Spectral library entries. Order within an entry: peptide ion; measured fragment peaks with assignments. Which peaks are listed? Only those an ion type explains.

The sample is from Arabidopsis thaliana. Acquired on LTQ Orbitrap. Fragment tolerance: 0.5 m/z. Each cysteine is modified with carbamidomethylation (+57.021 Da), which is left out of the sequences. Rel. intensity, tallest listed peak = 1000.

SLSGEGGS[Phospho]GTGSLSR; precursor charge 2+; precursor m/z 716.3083
262.14/71 (y2+)
456.27/38 (b5-H2O+)
519.27/117 (y5+)
567.64/194 (y13-H3PO4++)
572.95/81 (y12++)
607.43/113 (y13-H2O++)
616.61/332 (y13++)
657.46/58 (b8-H3PO4+)
667.27/1000 (prec-H3PO4++)
677.18/68 (y7+)
707.25/174 (prec-H2O++)
895.46/57 (b10-H2O+)
901.56/40 (y9+)
958.49/142 (y10+)
1144.58/65 (y12+)
ID confidence: 0.90
Alternatives: SLSGEGGSGT[Phospho]GSLSR, probability 0.05

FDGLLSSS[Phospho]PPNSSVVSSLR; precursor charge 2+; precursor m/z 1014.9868
462.39/233 (y4+)
561.55/174 (y5+)
1142.77/1000 (y11+)
1370.64/56 (b14-H3PO4+)
1396.79/142 (y13+)
1451.65/51 (b14-NH3+)
1483.82/432 (y14+)
1484.93/203 (y14+ isotope)
ID confidence: 0.90

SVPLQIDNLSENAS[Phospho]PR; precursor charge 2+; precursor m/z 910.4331
439.31/51 (y3+)
620.62/56 (b6-H2O+)
768.79/413 (y14-H3PO4++ or y13++)
817.58/1000 (y14++)
840.46/112 (y7+)
841.63/52 (y7+ isotope)
861.51/315 (prec-H3PO4++)
1067.56/161 (y9+)
1182.72/126 (y10+)
ID confidence: 0.90
Alternatives: SVPLQIDNLS[Phospho]ENASPR, probability 0.10

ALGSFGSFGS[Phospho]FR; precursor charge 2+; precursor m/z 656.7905
322.34/79 (y2+)
448.40/179 (y4-H3PO4+ or a5+)
458.30/105 (b5-H2O+)
476.47/53 (b5+)
489.26/63 (y3+)
515.34/48 (b6-H2O+)
516.03/133 (y10-H3PO4++)
546.33/108 (y4+)
547.20/45 (y4+ isotope)
555.89/72 (y10-H2O++)
564.89/98 (y10++)
595.43/97 (y5-H3PO4+)
607.84/1000 (prec-H3PO4++)
621.51/89 (y11++)
647.88/127 (prec-H2O++)
693.40/139 (y5+)
780.48/120 (y6+)
781.56/45 (y6+ isotope)
837.53/369 (y7+)
838.54/125 (y7+ isotope)
886.67/53 (y8-H3PO4+)
893.59/58 (b10-H3PO4+)
984.58/164 (y8+)
985.54/59 (y8+ isotope)
1030.60/56 (y10-H3PO4+)
1040.66/49 (b11-H3PO4+)
1071.61/61 (y9+)
1128.45/150 (y10+)
ID confidence: 0.99